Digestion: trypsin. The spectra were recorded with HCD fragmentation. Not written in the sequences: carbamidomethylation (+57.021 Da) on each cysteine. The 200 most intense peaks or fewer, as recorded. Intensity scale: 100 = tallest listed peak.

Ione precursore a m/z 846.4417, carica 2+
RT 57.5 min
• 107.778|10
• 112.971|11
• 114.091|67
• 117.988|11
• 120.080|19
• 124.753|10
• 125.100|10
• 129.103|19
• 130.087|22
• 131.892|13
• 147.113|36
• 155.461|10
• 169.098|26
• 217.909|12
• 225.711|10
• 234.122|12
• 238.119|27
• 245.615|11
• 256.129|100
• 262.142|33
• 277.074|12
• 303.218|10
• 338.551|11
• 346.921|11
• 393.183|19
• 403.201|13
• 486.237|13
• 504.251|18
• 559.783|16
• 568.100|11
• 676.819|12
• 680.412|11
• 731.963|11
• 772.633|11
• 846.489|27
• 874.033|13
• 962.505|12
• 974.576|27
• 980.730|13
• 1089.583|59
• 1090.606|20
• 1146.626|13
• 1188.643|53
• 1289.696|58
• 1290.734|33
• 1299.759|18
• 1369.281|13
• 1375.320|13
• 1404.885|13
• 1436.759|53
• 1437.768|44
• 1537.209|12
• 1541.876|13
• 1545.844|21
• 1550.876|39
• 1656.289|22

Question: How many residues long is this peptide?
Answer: The peptide has 14 residues.

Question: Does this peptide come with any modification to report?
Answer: Yes, modified as follows: acetylation on the N-terminus.

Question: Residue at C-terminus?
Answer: That is lysine (K).

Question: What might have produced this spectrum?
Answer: [Acetyl]-VNFTVDQIRAIMDK
Match confidence: confident, 99%

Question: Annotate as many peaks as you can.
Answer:
| m/z | ion |
|---|---|
| 114.091 | a1 |
| 120.080 | Imm-F |
| 129.103 | y1-18 |
| 130.087 | y1-17 |
| 147.113 | y1 |
| 238.119 | b2-18 |
| 256.129 | b2 |
| 262.142 | y2 |
| 393.183 | y3 |
| 403.201 | b3 |
| 486.237 | b4-18 |
| 504.251 | b4 |
| 1089.583 | y9 |
| 1188.643 | y10 |
| 1289.696 | y11 |
| 1436.759 | y12 |
| 1437.768 | y12 isotope |

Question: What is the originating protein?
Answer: Elongation factor 2 (EEF2, P13639), residues 2 to 15.

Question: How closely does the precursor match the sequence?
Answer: The error is -1.4 ppm relative to the theoretical m/z of 846.4429.

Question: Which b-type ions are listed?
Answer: b2, b3 and b4.